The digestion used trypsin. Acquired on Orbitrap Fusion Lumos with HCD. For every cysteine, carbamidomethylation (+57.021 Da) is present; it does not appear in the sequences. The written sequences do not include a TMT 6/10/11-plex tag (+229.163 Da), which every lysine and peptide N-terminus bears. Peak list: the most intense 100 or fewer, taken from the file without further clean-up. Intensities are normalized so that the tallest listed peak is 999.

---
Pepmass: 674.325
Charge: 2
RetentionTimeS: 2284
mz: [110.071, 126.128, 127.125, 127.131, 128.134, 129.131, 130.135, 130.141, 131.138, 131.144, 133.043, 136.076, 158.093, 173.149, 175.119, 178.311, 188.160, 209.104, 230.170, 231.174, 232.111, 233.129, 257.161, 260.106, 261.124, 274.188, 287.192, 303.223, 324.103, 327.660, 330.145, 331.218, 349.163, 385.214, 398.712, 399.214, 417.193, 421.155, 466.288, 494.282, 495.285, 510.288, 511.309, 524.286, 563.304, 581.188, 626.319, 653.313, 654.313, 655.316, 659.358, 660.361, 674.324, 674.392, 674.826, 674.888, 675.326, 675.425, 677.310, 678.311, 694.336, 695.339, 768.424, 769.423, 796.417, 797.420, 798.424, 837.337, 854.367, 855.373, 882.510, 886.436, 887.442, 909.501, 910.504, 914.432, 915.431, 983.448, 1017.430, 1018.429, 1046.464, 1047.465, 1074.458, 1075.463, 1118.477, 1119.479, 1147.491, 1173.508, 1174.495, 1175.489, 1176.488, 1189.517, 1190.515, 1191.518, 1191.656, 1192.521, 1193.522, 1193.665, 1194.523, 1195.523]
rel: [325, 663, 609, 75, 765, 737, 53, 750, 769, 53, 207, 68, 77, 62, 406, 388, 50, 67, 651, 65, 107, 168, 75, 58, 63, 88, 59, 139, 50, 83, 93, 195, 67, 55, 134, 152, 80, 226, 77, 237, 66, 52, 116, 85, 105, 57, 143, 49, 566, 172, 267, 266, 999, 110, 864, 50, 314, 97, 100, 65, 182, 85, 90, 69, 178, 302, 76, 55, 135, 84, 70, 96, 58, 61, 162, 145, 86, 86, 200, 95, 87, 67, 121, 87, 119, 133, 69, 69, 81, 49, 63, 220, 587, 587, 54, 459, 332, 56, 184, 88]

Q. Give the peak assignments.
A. 175.119 y_1 +R; 274.188 y_2 +V; 694.336 y_5 +PYC; 854.367 y_6 +C; 1017.430 y_7 +Y; 331.218 b_1 +T; 494.282 b_2 +Y; 654.313 b_3 +C; 914.432 b_5 +PY; 1074.458 b_6 +C; 158.093 y_1-NH3; 257.161 y_2-NH3; 417.193 y_3-NH3; 677.310 y_5-NH3; 837.337 y_6-NH3; 303.223 a_1; 466.288 a_2; 626.319 a_3; 886.436 a_5; 1046.464 a_6; 674.324 precursor^2; 421.155 internal YCP; 581.188 internal CPYC; 133.043 imm. C(cam); 136.076 imm. Y; 230.170 whole tag; 126.128 reporter ion; 127.125 reporter ion; 127.131 reporter ion; 128.134 reporter ion; 129.131 reporter ion; 130.135 reporter ion; 130.141 reporter ion; 131.138 reporter ion; 131.144 reporter ion; 231.174 whole tag+i; 495.285 b_2+i; 655.316 b_3+i; 674.826 precursor^2+i; 675.326 precursor^2+2i; 678.311 y_5-NH3+i; 695.339 y_5+i; 855.373 y_6+i; 887.442 a_5+i; 915.431 b_5+i; 1018.429 y_7+i; 1047.465 a_6+i; 1075.463 b_6+i

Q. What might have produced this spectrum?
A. TYCPYCVR
Reliability: secure

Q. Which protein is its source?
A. Glutaredoxin-C2 (GRXC2, Q9FNE2), residues 21 to 28.

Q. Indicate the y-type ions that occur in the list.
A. y1, y2, y5, y6 and y7.

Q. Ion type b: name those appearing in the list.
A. b1, b2, b3, b5 and b6.

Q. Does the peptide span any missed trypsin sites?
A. Missed sites: 0.